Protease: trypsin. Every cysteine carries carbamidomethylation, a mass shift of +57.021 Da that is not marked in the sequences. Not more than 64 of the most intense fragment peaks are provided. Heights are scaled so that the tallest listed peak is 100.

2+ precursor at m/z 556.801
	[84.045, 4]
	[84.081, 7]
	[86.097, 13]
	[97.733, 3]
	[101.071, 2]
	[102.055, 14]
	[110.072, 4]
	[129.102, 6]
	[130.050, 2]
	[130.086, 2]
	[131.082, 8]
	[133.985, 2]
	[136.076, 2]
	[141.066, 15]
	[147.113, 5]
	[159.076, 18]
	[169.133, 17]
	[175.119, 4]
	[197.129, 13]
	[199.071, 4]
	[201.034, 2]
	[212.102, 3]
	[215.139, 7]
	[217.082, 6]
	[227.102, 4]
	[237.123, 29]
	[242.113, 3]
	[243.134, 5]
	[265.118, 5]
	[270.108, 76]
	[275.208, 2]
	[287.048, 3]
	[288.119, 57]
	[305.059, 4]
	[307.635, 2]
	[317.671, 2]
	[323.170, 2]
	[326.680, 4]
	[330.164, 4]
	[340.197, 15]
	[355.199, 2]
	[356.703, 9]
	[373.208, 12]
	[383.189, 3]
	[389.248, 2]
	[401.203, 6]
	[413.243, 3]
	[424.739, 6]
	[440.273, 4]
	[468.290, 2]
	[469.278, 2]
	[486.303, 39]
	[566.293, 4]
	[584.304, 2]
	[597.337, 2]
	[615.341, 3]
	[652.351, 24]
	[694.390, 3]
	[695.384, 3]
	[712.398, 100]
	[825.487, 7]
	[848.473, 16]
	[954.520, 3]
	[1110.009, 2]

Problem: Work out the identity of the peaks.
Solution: 147.113 (y1) | 275.208 (y2) | 389.248 (y3) | 486.303 (y4) | 615.341 (y5) | 712.398 (y6) | 356.703 (y6 2+) | 825.487 (y7) | 413.243 (y7 2+) | 954.520 (y8) | 159.076 (b2) | 288.119 (b3) | 401.203 (b4) | 129.102 (y1-H2O) | 130.086 (y1-NH3) | 468.290 (y4-H2O) | 469.278 (y4-NH3) | 597.337 (y5-H2O) | 694.390 (y6-H2O) | 141.066 (b2-H2O) | 270.108 (b3-H2O) | 383.189 (b4-H2O) | 131.082 (a2) | 373.208 (a4) | 199.071 (SE-H2O internal) | 212.102 (PN internal) | 215.139 (EI-CO internal) | 217.082 (SE internal) | 227.102 (PE internal) | 243.134 (EI internal) | 330.164 (SEI internal) | 340.197 (PNK internal) | 566.293 (PEPNK internal) | 84.045 (imm(E-H2O)) | 84.081 (imm(K-NH3)) | 86.097 (imm(L/I)) | 102.055 (imm(E))

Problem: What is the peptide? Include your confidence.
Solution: ASEIPEPNKK, 99%